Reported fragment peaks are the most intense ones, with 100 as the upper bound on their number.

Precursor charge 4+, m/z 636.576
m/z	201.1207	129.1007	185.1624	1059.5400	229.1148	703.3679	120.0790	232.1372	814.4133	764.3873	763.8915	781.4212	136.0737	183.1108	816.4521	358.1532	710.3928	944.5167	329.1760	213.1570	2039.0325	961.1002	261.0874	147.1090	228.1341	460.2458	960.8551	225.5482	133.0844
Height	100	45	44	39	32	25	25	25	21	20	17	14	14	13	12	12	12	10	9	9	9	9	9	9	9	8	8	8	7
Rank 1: DIEVMEAKTPEDIYKAHLLDGR
Confidence: 0.90
Chemical formula: C111H179N29O37S
Calculated monoisotopic mass: 2542.2737 Da
Matched intensity: 49%
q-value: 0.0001
Order taken from the database: D1-I2, V4-K8, P10-K15, A16-L18, L19-D20, G21-R22
Annotated peaks:
- 136.07: Imm-Y
- 201.12: a2
- 229.11: b2
- 232.14: y2
- 261.09: int. ME
- 329.18: int. EAK
- 358.15: b3
- 460.25: y4
- 763.89: y13 2+
- 764.39: y7-NH3
- 781.42: y7
- 814.41: y14 2+

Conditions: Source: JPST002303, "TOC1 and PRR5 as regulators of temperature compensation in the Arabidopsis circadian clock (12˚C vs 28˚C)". Sample origin: Arabidopsis thaliana. Cleavage enzyme: trypsin. Fragment spectra were generated by HCD and measured on Orbitrap Exploris 480.